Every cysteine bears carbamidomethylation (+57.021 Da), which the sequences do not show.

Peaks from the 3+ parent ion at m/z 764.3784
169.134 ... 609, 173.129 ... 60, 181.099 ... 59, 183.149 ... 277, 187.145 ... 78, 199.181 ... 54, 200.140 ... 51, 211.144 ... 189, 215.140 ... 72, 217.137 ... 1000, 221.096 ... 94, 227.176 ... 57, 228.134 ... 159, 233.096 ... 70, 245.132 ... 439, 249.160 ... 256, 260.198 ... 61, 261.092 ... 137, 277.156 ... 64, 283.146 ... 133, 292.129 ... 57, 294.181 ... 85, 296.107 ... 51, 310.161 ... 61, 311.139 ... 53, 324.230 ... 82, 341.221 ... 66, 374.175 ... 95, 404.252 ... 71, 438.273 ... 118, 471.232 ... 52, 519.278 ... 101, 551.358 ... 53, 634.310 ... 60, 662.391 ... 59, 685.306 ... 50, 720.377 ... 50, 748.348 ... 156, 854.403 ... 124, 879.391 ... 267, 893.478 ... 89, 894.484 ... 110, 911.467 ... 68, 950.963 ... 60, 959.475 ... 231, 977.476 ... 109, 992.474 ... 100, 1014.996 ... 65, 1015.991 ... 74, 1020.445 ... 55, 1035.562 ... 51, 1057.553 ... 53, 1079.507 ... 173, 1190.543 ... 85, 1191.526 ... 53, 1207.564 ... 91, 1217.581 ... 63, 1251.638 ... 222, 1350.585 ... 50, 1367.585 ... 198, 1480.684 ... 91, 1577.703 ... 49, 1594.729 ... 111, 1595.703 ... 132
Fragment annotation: internal PI-28 at 183.149, internal IL-28 at 199.181, internal LN-28 at 200.140, internal PI at 211.144, a2 at 217.137, internal IL at 227.176, internal LN at 228.134, internal ME-28 at 233.096, b2 at 245.132, internal ME at 261.092, internal PIL at 324.230, internal ILN at 341.221, b3 at 374.175, y3 at 404.252, internal PILN at 438.273, b4 at 471.232, y4 at 519.278, internal PILNL at 551.358, y5 at 634.310, y6 at 748.348, y14^2+ at 854.403, y7 at 879.391, y16-17^2+ at 950.963, y16^2+ at 959.475, y8 at 992.474, y17-18^2+ at 1014.996, y9 at 1079.507, y10-17 at 1190.543, y10 at 1207.564, y11 at 1367.585, y12 at 1480.684, y13-17 at 1577.703, y13 at 1594.729
Proposed sequence: IMEPILNLCQSIMNDDKEK, near certain
Theoretical neutral mass: 2290.1007 Da
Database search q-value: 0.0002
Measured neutral mass: 2290.113 Da

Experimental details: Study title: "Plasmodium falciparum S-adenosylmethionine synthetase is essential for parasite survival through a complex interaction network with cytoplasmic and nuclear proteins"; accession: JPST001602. Protease used: trypsin. Which fragmentation method? HCD.